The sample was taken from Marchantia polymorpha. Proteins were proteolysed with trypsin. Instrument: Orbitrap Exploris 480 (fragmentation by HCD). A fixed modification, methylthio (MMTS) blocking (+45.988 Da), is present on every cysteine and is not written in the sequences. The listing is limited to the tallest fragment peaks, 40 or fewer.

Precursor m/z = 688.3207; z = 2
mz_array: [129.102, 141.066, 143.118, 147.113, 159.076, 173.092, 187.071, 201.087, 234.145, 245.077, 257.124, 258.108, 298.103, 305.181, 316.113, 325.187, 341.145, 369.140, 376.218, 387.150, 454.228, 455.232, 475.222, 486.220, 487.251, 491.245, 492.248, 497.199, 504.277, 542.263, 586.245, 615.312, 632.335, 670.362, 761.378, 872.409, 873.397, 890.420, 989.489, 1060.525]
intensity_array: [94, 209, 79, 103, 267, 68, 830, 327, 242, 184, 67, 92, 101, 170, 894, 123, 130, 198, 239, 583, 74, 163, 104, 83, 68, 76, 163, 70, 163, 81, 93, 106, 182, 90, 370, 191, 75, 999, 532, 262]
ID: ADEAVEEQQAASK
Certainty: 99%
Monoisotopic mass: 1374.6263 Da
Error: +0.4 ppm
Precursor neutral mass: 1374.627 Da
Fragment ions: y8 = 890.420, b3 = 316.113, b2 = 187.071, b4 = 387.150, y9 = 989.489, y7 = 761.378, internal EA = 201.087, a2 = 159.076, y10 = 1060.525, y2 = 234.145, y4 = 376.218, b4-18 = 369.140, y8-18 = 872.409, internal DE = 245.077, y6 = 632.335, y3 = 305.181, y5 = 504.277, y6-17 = 615.312, y1 = 147.113, b3-18 = 298.103, y1-18 = 129.102, internal EQ = 258.108, b5 = 486.220, y8-17 = 873.397, internal EA-28 = 173.092, y5-17 = 487.251, internal QQ = 257.124